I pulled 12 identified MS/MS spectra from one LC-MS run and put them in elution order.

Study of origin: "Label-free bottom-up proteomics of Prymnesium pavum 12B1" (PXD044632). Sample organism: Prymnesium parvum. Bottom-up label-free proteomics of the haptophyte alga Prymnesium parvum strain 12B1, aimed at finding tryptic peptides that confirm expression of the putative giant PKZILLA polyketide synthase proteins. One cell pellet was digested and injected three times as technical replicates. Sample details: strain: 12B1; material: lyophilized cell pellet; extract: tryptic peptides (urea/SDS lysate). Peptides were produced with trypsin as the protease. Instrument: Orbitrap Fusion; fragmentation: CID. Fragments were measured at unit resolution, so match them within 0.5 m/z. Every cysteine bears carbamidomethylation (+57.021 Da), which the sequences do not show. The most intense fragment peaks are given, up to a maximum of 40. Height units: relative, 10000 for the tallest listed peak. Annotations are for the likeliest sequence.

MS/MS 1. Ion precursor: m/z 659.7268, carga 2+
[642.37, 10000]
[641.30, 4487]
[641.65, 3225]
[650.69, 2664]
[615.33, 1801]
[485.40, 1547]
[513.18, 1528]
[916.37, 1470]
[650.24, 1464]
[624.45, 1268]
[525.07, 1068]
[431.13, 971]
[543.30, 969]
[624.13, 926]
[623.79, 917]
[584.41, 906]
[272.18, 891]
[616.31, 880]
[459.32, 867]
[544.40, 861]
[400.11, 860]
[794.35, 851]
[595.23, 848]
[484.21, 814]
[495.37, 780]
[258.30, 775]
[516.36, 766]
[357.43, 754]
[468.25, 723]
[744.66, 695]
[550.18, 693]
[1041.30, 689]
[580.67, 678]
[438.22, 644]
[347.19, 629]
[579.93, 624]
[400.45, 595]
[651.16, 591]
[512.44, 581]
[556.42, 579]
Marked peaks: 650.69 (precursor-H2O++), 916.37 (y7), 525.07 (y4), 794.35 (b7), 1041.30 (b9), 580.67 (y9++), 438.22 (y3)
Peptide call: SADECCASCMK
Confidence: high
Alternative assignments: nothing close
From protein: PPIase cyclophilin-type domain-containing protein (AB1Y20_005125, A0AB34J4Z6)

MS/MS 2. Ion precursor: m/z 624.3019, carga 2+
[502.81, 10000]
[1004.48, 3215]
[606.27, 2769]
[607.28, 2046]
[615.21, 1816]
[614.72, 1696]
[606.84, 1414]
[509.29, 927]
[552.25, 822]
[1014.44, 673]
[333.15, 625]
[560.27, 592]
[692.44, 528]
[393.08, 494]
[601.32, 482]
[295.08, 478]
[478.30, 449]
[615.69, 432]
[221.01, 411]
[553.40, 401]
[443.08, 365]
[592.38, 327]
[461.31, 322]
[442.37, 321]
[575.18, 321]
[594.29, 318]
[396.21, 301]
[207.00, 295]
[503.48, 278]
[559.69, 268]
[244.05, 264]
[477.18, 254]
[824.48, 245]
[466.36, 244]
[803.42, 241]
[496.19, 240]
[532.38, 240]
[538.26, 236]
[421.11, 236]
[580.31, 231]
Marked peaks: 502.81 (y9++), 1004.48 (y9), 615.21 (precursor-H2O++), 552.25 (y10++), 1014.44 (b10), 333.15 (y3), 692.44 (y6), 461.31 (y4), 244.05 (b3), 803.42 (y7-NH3), 532.38 (y5), 538.26 (b6-H2O)
Peptide call: SGVPSQCAQVSK
Confidence: very high
Alternative assignments: nothing close
From protein: Piwi domain-containing protein (AB1Y20_010261, A0AB34K8Z3)

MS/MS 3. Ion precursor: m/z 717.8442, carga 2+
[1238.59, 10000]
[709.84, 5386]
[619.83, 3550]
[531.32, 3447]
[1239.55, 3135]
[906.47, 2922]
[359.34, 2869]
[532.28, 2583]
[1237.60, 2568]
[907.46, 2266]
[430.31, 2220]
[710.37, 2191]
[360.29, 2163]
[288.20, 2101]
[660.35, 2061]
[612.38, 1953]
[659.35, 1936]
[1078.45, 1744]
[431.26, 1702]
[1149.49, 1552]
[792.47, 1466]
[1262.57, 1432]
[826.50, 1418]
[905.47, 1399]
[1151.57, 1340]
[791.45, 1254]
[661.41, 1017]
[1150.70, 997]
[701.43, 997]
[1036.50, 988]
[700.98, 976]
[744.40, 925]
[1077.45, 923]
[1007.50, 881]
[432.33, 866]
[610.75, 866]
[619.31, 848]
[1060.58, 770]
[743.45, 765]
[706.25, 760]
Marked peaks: 531.32 (y5), 359.34 (y3), 430.31 (y4), 288.20 (y2), 659.35 (y6), 1149.49 (y10), 905.47 (y8)
Peptide call: VVSDEDMQTAALR
Confidence: very high
Alternative assignments: nothing close
From protein: asparagine synthase (glutamine-hydrolyzing) (AB1Y20_021799, A0AB34JMG7)

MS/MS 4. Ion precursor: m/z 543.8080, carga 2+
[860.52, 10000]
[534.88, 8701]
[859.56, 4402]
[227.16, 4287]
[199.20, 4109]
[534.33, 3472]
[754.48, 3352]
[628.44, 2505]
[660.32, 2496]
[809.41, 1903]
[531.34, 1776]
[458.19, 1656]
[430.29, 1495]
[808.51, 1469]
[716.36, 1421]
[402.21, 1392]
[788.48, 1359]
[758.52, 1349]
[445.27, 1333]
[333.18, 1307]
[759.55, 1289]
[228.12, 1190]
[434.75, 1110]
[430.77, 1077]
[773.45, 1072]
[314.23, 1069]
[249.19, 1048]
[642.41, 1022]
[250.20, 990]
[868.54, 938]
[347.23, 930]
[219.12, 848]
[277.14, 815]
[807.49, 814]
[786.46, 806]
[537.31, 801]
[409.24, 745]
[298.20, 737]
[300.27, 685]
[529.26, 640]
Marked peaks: 860.52 (y8), 534.88 (precursor-H2O++), 227.16 (b2), 199.20 (a2), 660.32 (y6), 531.34 (y5), 402.21 (y4), 430.77 (y8++), 773.45 (y7), 314.23 (b3), 409.24 (b4-H2O)
Peptide call: LLSLEEGAVR
Confidence: very high
Alternative assignments: nothing close
From protein: Uncharacterized protein (AB1Y20_016518, A0AB34IAV8)

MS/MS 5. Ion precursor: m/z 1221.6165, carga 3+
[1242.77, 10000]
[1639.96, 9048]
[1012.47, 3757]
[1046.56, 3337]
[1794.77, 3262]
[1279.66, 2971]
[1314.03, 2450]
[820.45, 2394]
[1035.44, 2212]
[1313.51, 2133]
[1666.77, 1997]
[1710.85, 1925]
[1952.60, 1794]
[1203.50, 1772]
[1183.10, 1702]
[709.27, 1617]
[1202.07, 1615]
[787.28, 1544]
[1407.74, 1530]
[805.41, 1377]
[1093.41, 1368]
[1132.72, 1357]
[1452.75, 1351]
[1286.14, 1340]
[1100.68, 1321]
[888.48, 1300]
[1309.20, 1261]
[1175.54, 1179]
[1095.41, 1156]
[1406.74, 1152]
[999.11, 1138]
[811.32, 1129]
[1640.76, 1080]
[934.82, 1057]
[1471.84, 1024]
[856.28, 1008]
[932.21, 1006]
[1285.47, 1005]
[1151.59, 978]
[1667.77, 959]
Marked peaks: 1639.96 (y19), 1012.47 (b21++), 1046.56 (y12), 1794.77 (b18), 1279.66 (b12), 820.45 (b8-NH3 or y19++), 1313.51 (y15), 1666.77 (b16), 1710.85 (y20), 709.27 (b7), 1202.07 (b26-H2O++), 787.28 (y9), 1407.74 (b13), 1093.41 (b10), 1286.14 (y30++), 888.48 (y10), 1309.20 (b28++), 1175.54 (b25++), 999.11 (y24++), 934.82 (y22++), 1471.84 (y17), 856.28 (y20++), 1667.77 (b16 13C)
Peptide call: ITPPQTAQQQSVQSTAGASAAPASAAPVSATPVSGAAASK
Confidence: high
Alternative assignments: nothing close
From protein: Bestrophin homolog (AB1Y20_003327, A0AB34JB94)

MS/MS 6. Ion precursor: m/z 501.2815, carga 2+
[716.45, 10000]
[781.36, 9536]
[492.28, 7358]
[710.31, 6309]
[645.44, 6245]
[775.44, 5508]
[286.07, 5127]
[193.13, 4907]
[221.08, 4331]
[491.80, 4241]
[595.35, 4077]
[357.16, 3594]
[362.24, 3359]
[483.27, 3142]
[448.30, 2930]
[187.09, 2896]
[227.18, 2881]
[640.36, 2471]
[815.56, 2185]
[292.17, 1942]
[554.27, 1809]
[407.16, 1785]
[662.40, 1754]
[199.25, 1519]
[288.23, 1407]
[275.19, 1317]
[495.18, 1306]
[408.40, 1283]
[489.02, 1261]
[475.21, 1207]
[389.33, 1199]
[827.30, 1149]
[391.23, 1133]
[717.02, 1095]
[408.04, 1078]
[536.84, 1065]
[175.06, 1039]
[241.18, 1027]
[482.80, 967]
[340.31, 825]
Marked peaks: 716.45 (y8), 492.28 (precursor-H2O++), 645.44 (y7), 286.07 (b3), 357.16 (b4), 362.24 (y4), 187.09 (b2), 640.36 (b7), 815.56 (y9), 275.19 (y3), 475.21 (y5)
Peptide call: DAVAGLLSAGK
Confidence: very high
Alternative assignments: nothing close
From protein: Uncharacterized protein (AB1Y20_014633, A0AB34IDW0)

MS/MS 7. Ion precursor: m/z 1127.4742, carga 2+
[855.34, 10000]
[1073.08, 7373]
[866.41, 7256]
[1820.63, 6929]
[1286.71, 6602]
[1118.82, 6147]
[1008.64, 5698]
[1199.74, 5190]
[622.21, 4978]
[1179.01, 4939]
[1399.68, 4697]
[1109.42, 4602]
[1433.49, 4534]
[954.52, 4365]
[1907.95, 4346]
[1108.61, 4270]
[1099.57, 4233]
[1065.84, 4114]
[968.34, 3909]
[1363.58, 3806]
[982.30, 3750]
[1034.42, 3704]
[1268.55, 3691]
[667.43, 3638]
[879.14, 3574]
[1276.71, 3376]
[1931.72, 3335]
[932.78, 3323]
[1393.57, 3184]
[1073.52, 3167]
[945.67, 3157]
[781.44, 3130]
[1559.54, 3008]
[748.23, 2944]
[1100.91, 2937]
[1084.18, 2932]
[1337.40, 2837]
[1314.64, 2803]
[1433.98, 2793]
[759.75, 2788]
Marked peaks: 855.34 (y8), 1820.63 (y16 or b16), 1286.71 (y12), 1118.82 (precursor-H2O++), 1199.74 (y11), 1399.68 (b11), 1433.49 (y13), 954.52 (y17++), 1907.95 (y17), 968.34 (b7), 1034.42 (y18++), 759.75 (b12-H2O++)
Peptide call: WCSCNIFSTQDHAAAACVR
Confidence: high
Alternative assignments: nothing close

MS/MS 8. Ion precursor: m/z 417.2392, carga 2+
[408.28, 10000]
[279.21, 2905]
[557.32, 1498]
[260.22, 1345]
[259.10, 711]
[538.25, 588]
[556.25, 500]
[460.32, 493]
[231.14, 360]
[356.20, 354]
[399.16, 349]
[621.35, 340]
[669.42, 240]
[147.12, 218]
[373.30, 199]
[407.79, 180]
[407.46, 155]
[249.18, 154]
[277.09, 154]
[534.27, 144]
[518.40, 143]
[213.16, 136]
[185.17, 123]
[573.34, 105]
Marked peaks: 408.28 (precursor-H2O++), 279.21 (y5++), 557.32 (y5), 260.22 (y2), 259.10 (b2-H2O), 556.25 (b5-H2O), 460.32 (y4), 356.20 (b3-H2O), 669.42 (b6-H2O), 147.12 (y1), 373.30 (y3), 277.09 (b2)
Peptide call: EFPSILK
Confidence: very high
Alternative assignments: nothing close
From protein: EF-hand domain-containing protein (AB1Y20_010762, A0AB34ISF1)

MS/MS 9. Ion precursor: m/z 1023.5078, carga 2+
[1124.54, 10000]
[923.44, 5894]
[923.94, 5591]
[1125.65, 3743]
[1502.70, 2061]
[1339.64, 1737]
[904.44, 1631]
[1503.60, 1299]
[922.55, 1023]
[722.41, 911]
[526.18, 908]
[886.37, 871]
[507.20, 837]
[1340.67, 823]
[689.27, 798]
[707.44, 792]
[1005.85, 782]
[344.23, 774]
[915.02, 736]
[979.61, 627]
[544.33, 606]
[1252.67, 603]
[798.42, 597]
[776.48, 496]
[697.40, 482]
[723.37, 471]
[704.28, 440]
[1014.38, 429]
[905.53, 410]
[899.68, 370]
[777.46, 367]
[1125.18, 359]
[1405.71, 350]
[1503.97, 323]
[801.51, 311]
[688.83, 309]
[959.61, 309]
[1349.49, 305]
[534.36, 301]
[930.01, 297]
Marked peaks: 1124.54 (y10), 923.44 (y16++), 1502.70 (y13), 1339.64 (y12), 904.44 (b8-H2O), 1503.60 (y13 13C), 922.55 (b8), 526.18 (b5-H2O), 1340.67 (y12 13C), 689.27 (b6-H2O), 707.44 (b6), 544.33 (b5), 1252.67 (y11), 798.42 (y7), 776.48 (b7-H2O), 697.40 (y6), 801.51 (y14++), 534.36 (y5)
Peptide call: SIPFVYSQPQTTYNTATK
Confidence: very high
Alternative assignments: nothing close
From protein: Uncharacterized protein (AB1Y20_015465, A0AB34JWV0)

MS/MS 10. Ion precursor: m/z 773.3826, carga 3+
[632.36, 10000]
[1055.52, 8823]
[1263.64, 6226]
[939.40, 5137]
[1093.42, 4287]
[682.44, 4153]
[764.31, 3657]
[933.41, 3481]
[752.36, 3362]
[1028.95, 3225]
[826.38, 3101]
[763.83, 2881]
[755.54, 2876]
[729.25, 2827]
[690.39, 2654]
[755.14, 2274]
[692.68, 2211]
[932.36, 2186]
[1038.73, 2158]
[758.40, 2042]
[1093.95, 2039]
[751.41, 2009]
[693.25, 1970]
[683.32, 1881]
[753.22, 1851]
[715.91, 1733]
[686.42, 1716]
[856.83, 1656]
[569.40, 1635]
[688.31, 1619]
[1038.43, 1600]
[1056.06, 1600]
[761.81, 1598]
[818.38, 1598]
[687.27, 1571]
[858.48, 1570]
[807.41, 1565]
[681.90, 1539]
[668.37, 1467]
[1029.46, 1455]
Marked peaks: 632.36 (y11++), 1055.52 (b9), 1263.64 (y11), 939.40 (y8 or y16++), 682.44 (b6), 826.38 (y7), 690.39 (b12++), 683.32 (b6 13C), 569.40 (b5), 1038.43 (y9), 761.81 (y13++)
Peptide call: QLAQQLNMQPQVINEYESGK
Confidence: high
Alternative assignments: nothing close
From protein: HTH cro/C1-type domain-containing protein (AB1Y20_005775, A0AB34J0D0)

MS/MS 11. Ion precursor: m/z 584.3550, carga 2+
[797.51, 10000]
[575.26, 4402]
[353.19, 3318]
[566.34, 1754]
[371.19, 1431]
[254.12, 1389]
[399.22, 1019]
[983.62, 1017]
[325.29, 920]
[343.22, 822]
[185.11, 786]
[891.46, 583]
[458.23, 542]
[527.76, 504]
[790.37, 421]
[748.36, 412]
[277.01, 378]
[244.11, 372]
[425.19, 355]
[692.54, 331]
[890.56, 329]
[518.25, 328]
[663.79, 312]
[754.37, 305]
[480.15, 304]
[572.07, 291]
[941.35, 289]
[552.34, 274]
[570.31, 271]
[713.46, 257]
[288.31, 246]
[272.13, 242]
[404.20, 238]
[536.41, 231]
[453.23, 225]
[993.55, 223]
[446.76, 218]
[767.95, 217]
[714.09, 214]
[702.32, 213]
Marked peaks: 797.51 (y7), 575.26 (precursor-H2O++), 353.19 (b4-H2O), 371.19 (b4), 254.12 (b3-H2O), 399.22 (y7++), 983.62 (y9), 343.22 (a4), 185.11 (b2), 458.23 (y4), 527.76 (y10++), 244.11 (a3), 288.31 (y2), 272.13 (b3), 993.55 (b10)
Peptide call: LASVPEIGLLR
Confidence: very high
Alternative assignments: nothing close
From protein: Vacuolar protein 14 C-terminal Fig4-binding domain-containing protein (AB1Y20_010115, A0AB34K7Z3)

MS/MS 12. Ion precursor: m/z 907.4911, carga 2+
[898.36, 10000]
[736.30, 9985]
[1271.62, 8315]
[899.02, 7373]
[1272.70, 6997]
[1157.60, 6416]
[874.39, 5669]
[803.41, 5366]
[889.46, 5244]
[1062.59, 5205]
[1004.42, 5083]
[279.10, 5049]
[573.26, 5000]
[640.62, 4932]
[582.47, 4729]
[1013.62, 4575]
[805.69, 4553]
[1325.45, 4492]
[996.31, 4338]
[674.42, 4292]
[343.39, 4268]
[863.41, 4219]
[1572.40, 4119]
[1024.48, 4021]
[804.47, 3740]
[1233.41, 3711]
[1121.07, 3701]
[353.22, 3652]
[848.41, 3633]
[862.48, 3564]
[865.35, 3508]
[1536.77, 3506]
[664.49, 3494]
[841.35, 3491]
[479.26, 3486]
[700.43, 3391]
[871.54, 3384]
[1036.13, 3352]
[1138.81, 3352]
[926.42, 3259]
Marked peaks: 898.36 (precursor-H2O++), 736.30 (y13++ or b8-H2O), 1271.62 (y11), 1272.70 (y11 13C), 1157.60 (y10), 343.39 (b4), 862.48 (y7), 1536.77 (b15-H2O)
Peptide call: GLATSLNPVVGFWDPLK
Confidence: high
Alternative assignments: nothing close
From protein: Chloroplast light harvesting protein (AB1Y20_020906, A0AB34JH78)